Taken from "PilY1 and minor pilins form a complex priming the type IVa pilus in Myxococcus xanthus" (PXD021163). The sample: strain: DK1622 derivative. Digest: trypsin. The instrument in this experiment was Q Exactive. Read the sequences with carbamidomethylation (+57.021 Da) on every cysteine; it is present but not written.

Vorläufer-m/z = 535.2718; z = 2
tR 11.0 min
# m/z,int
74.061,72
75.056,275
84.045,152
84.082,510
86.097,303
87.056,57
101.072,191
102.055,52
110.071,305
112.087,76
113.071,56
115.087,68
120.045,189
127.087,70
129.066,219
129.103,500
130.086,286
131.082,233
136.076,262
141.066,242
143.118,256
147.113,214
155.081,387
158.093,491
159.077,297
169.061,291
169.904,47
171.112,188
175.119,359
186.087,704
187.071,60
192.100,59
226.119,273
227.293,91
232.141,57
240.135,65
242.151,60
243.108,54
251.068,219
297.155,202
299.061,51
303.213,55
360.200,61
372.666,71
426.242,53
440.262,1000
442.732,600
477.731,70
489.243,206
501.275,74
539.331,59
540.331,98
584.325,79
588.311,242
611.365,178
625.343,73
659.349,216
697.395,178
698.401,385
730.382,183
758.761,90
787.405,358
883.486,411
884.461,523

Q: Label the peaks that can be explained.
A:
imm. E-H2O 84.045
a1 87.056
imm. Q 101.072
imm. E 102.055
imm. R-NH3 112.087
a2 158.093
b2-NH3 169.061
y1 175.119
b2 186.087
int(APG) 226.119
y2 232.141
int(AAV) 242.151
int(APGA) 297.155
y3 360.200
y9^2+ 442.732
y4 489.243
y5 588.311
y6 659.349
y7 730.382
y8 787.405
y9 884.461

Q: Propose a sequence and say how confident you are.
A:
1. NAPGAAVEQGR | near certain, 99%
Further peaks fit a co-eluting peptide: GQGQSAVPPAR, 2+, precursor 534.28. Ions: b3 243.108, y4 440.262, y5 539.331, y7 697.395